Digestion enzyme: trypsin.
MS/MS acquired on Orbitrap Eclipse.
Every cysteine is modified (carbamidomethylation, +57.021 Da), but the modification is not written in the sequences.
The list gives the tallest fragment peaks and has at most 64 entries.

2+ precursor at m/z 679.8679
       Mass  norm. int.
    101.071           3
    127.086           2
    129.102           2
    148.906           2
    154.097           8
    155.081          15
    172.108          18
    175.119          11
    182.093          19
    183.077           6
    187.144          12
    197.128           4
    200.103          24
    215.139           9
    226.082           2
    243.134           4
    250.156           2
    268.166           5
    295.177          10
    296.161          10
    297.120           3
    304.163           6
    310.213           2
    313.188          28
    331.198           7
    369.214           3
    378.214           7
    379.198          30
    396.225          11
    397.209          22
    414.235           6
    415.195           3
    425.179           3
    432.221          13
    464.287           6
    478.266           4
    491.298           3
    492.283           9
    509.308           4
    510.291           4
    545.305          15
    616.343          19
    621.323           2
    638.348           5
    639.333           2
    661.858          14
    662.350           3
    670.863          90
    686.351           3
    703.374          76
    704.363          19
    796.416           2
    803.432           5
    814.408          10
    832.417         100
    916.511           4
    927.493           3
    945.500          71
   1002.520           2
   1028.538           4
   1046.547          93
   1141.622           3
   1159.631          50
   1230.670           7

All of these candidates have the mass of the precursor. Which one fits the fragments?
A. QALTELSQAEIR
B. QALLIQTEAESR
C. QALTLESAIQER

C, QALTLESAIQER. Matched b and y ions: 10 for A, 6 for B and 14 for C.

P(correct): 0.99
Peaks accounted for: [(101.071, "a1"), (172.108, "a2"), (175.119, "y1"), (182.093, "b2-H2O"), (183.077, "b2-NH3"), (187.144, "internal LT-CO"), (197.128, "internal LT-H2O"), (200.103, "b2"), (215.139, "internal LT"), (243.134, "internal LE"), (295.177, "b3-H2O"), (296.161, "b3-NH3"), (304.163, "y2"), (313.188, "b3"), (396.225, "b4-H2O"), (397.209, "b4-NH3"), (414.235, "b4"), (415.195, "y3-NH3"), (432.221, "y3"), (509.308, "b5-H2O"), (510.291, "b5-NH3"), (545.305, "y4"), (616.343, "y5"), (638.348, "b6-H2O"), (639.333, "b6-NH3"), (670.863, "precursor-H2O^2+"), (686.351, "y6-NH3"), (703.374, "y6"), (796.416, "b8-H2O"), (814.408, "y7-H2O"), (832.417, "y7"), (927.493, "y8-H2O"), (945.500, "y8"), (1028.538, "y9-H2O"), (1046.547, "y9"), (1141.622, "y10-H2O"), (1159.631, "y10"), (1230.670, "y11")]